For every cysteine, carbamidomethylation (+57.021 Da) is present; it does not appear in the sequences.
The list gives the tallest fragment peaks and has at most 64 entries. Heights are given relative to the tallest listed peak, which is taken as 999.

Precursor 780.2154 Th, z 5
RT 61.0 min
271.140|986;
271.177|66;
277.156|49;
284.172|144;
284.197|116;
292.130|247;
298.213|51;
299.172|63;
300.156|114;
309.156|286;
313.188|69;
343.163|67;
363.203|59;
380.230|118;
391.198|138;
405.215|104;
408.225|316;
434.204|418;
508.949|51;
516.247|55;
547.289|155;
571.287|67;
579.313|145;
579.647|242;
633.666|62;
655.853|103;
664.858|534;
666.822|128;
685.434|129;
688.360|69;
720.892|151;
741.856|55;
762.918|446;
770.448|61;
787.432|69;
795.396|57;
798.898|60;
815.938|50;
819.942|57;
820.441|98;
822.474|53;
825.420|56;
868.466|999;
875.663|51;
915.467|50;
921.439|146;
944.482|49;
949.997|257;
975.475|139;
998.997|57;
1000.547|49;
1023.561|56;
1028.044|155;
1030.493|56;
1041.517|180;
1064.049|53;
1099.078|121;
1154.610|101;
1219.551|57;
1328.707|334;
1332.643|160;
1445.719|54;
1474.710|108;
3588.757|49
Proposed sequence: [+43.0058]-VGAYLFVDMAHVAGLIAAGVYPNPVPHAHVVTTTTHK (prob. 40%)
Labelled peaks: 284.17 -> y2; 688.36 -> y6; 787.43 -> y7; 1023.56 -> y9; 1328.71 -> y12; 664.86 -> y12++; 762.92 -> y14++; 508.95 -> y14+++; 819.94 -> y15++; 868.47 -> y16++; 579.31 -> y16+++; 950.00 -> y17++; 633.67 -> y17+++; 1028.04 -> y19++; 1099.08 -> y21++; 271.14 -> b3; 434.20 -> b4; 547.29 -> b5; 1474.71 -> b14; 655.85 -> y12-H2O++; 277.16 -> int. YL; 284.20 -> int. GLI; 292.13 -> int. GAY; 298.21 -> int. LIA; 299.17 -> int. AAGV; 309.16 -> int. PNP; 313.19 -> int. IAAG; 391.20 -> int. AGVY; 405.22 -> int. GAYL; 408.23 -> int. PNPV; 579.65 -> y16+++ isotope; 820.44 -> y15++ isotope

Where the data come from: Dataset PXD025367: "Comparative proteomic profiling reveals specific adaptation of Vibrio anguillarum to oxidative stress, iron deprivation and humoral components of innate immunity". The sample was sourced from Vibrio anguillarum. enzyme=trypsin. Spectra from Q Exactive, fragmentation method HCD.